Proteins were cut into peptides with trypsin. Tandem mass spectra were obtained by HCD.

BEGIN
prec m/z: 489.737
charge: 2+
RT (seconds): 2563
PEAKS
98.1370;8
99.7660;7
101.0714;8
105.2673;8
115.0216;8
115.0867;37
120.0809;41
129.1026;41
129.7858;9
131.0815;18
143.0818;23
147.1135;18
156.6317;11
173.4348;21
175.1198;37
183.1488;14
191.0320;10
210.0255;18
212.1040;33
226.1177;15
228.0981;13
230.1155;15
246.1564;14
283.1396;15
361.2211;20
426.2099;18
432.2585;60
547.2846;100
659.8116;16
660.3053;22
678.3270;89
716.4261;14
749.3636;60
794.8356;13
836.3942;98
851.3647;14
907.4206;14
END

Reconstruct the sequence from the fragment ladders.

For precursor m/z 489.737 and charge 2+: neutral mass 977.459 Da.

y series, reading in from the C-terminus, initial value water plus a proton (19.018):
y1 175.1198: +156.1020 = R
y3 361.2211: +186.1013 = a gap that could be S + V
y4 432.2585: +71.0374 = A
y5 547.2846: +115.0261 = D
y6 678.3270: +131.0424 = M
y7 749.3636: +71.0366 = A
y8 836.3942: +87.0306 = S
From the last y ion up to MH+: 142.07 = a mass that would fit A + A

b ions: N-terminus first, starting mass one proton (1.007):
b2 143.0818: +142.0745 = a mass that would fit A + A
b3 230.1155: +87.0337 = S

These steps get as far as [142.0745 Da]SAMDA[186.1013 Da]R, leaving the gaps open.

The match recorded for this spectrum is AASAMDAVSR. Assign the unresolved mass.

AA weighs 142.074, for the gap of 142.0745.
VS weighs 186.100, for the gap of 186.1013.
Whole peptide: calculated 977.460 Da, measured 977.459.

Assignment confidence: confident, 99%
Peak labels:
115.0867	a2
143.0818	b2
175.1198	y1
212.1040	b3-H2O
230.1155	b3
283.1396	b4-H2O
361.2211	y3
432.2585	y4
547.2846	y5
678.3270	y6
749.3636	y7
836.3942	y8